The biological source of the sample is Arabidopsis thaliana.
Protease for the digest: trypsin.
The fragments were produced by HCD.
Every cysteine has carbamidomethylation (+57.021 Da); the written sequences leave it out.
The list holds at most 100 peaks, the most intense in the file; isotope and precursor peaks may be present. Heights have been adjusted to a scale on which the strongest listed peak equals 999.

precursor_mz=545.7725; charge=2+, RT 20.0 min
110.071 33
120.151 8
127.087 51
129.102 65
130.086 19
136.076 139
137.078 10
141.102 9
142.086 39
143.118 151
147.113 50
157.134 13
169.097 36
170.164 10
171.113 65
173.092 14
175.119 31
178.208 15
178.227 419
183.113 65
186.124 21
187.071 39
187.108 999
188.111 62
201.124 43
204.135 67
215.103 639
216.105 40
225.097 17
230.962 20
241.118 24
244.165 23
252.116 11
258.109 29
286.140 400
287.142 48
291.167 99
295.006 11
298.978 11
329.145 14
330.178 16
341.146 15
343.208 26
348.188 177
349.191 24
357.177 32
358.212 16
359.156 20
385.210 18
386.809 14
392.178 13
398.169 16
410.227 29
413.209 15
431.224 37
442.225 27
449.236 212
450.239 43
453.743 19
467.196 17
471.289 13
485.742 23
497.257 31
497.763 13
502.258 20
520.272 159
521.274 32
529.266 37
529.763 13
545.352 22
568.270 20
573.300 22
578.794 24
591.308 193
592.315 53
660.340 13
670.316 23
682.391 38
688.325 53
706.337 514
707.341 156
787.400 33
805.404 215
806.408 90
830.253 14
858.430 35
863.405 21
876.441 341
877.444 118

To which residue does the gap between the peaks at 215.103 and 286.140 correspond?
The spacing comes out at 71.037. That corresponds to alanine (A), residue mass 71.037.

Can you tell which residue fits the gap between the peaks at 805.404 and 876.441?
Gap: 71.037 | Match: alanine (A) | Residue mass: 71.037

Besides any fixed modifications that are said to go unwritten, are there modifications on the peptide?
No, none to report.

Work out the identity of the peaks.
147.113,y1
204.135,y2
291.167,y3
348.188,y4
449.236,y5
520.272,y6
591.308,y7
706.337,y8
805.404,y9
876.441,y10
215.103,b2
286.140,b3
385.210,b4
129.102,y1-H2O
130.086,y1-NH3
186.124,y2-H2O
330.178,y4-H2O
431.224,y5-H2O
502.258,y6-H2O
573.300,y7-H2O
688.325,y8-H2O
787.400,y9-H2O
858.430,y10-H2O
187.108,a2
143.118,internal VA-CO
171.113,internal VA
173.092,internal AT
187.071,internal DA
258.109,internal DAA
357.177,internal AVDA
359.156,internal DAAT
188.111,a2 isotope
216.105,b2 isotope
287.142,b3 isotope
349.191,y4 isotope
450.239,y5 isotope
521.274,y6 isotope
592.315,y7 isotope
707.341,y8 isotope
806.408,y9 isotope
877.444,y10 isotope

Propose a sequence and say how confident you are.
DVAVDAATGSGK 99%

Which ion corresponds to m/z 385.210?
m/z 385.210: b4, the first 4 residues (DVAV), charge 1+.

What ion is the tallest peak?
That's a2 at m/z 187.108, in other words the first 2 residues (DV), charge 1+, minus CO.